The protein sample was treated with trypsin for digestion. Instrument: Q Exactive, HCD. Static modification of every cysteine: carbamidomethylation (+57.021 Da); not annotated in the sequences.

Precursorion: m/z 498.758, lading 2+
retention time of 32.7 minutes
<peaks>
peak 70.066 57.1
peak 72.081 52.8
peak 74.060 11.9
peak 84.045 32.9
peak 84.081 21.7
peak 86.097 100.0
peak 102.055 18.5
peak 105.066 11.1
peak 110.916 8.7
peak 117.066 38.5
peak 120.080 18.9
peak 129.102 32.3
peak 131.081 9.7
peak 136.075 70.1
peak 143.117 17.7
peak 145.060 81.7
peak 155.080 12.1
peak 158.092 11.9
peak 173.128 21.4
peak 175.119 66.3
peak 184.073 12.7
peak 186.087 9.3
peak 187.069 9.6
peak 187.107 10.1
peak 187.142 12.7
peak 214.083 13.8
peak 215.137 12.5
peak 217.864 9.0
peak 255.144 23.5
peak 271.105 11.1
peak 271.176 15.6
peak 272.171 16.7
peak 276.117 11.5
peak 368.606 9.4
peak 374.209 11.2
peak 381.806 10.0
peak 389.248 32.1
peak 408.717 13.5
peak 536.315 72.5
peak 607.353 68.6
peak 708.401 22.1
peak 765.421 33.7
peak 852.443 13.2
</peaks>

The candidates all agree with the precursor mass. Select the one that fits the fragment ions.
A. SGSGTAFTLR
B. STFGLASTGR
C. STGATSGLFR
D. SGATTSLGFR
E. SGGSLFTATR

The peptide is SGSGTAFTLR (A). Matched b and y ions: 8 for A, 1 for B, 1 for C, 3 for D and 4 for E.

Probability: 99%
Peaks accounted for:
mz,ion
175.119,y1
389.248,y3
536.315,y4
607.353,y5
708.401,y6
765.421,y7
852.443,y8
145.060,b2
158.092,y1-NH3
271.176,y2-NH3
374.209,y7-H2O 2+
214.083,b3-H2O
271.105,b4-H2O
117.066,a2
187.142,internal TL-CO
215.137,internal TL
74.060,imm T
86.097,imm L/I
120.080,imm F